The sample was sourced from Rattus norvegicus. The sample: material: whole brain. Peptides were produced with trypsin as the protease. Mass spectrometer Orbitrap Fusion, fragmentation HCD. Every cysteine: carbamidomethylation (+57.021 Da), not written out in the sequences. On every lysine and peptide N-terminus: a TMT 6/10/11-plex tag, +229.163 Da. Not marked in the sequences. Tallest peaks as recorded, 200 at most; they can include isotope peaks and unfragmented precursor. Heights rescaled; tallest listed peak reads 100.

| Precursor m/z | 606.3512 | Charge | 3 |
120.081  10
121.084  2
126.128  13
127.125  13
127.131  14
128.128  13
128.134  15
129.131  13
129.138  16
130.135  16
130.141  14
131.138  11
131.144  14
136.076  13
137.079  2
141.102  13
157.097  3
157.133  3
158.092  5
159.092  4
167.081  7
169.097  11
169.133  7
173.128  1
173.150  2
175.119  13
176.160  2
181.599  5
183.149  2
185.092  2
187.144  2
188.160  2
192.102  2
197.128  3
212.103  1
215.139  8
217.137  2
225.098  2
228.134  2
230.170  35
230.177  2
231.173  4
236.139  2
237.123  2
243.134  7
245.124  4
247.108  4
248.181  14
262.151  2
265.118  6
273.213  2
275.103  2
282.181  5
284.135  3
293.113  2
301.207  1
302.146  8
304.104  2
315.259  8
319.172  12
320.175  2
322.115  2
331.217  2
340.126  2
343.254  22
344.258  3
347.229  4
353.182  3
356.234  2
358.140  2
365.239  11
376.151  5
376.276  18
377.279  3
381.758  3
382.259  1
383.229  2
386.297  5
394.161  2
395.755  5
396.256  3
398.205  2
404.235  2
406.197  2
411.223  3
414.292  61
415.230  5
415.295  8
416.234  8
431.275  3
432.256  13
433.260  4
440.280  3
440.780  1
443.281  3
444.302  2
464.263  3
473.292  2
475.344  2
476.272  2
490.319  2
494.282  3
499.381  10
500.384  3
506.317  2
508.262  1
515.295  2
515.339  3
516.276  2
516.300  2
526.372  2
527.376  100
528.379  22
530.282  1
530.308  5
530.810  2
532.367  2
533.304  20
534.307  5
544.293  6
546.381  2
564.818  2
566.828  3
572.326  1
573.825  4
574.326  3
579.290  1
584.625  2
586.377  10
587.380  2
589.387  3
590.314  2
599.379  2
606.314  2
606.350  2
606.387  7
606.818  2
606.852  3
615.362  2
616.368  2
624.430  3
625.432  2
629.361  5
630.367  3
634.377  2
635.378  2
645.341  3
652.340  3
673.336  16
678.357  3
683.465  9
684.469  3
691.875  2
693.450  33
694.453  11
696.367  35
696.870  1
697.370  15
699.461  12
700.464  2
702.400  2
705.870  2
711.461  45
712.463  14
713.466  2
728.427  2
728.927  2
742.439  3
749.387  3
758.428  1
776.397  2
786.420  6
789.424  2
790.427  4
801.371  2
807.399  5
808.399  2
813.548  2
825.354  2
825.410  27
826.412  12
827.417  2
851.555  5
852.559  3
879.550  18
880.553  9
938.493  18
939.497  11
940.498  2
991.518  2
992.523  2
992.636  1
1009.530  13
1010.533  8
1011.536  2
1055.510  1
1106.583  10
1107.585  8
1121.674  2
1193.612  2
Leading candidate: LALPSPALEYTLGSR
Confidence: 99%
Chemical formula: C80[13C]4H138N19[15N]O24 | Monoisotopic mass: 1816.0297 Da | Mass error: +1.1 ppm | Explained intensity: 74% | Cleavages seen: 14 of 14 | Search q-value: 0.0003 | Protein match: Interferon regulatory factor 2 binding protein 1 (Irf2bp1, D4AAZ8) | Position in protein: 121-135 | Taxon: Rattus norvegicus | Observed mass: 1816.032 Da
Explained peaks:
126.128	tag reporter
127.125	tag reporter
127.131	tag reporter
128.128	tag reporter
128.134	tag reporter
129.131	tag reporter
129.138	tag reporter
130.135	tag reporter
130.141	tag reporter
131.138	tag reporter
131.144	tag reporter
136.076	imm. Y
137.079	imm. Y M+1
141.102	int. PA-28
157.097	int. PS-28
158.092	y(1)-17
167.081	int. PS-18
169.097	int. PA
175.119	y(1)
185.092	int. PS
187.144	int. TL-28
197.128	int. TL-18
215.139	int. TL
230.170	intact tag
231.173	intact tag M+1
237.123	int. YT-28
243.134	int. LE
245.124	y(2)-17
247.108	int. YT-18
262.151	y(2)
265.118	int. YT
275.103	int. EY-18
282.181	int. ALP
293.113	int. EY
302.146	y(3)-17
315.259	a(1)
319.172	y(3)
320.175	y(3) M+1
343.254	b(1)
344.258	b(1) M+1
353.182	int. PSPA
376.151	int. EYT-18
386.297	a(2)
394.161	int. EYT
406.197	int. LEY
411.223	int. PALE
414.292	b(2)
415.230	y(4)-17
415.295	b(2) M+1
432.256	y(4)
433.260	y(4) M+1
499.381	a(3)
500.384	a(3) M+1
515.295	y(5)-18
516.276	y(5)-17
527.376	b(3)
528.379	b(3) M+1
533.304	y(5)
534.307	y(5) M+1
606.350	prec^3
624.430	b(4)
625.432	b(4) M+1
678.357	y(6)-18
683.465	a(5)
684.469	a(5) M+1
693.450	b(5)-18
694.453	b(5)-18 M+1
696.367	y(6)
697.370	y(6) M+1
711.461	b(5)
712.463	b(5) M+1
713.466	b(5) M+2
807.399	y(7)-18
808.399	y(7)-18 M+1
825.410	y(7)
826.412	y(7) M+1
827.417	y(7) M+2
851.555	a(7)
852.559	a(7) M+1
879.550	b(7)
880.553	b(7) M+1
938.493	y(8)
939.497	y(8) M+1
940.498	y(8) M+2
991.518	y(9)-18
992.523	y(9)-18 M+1
992.636	b(8)
1009.530	y(9)
1010.533	y(9) M+1
1011.536	y(9) M+2
1106.583	y(10)
1107.585	y(10) M+1
1121.674	b(9)
1193.612	y(11)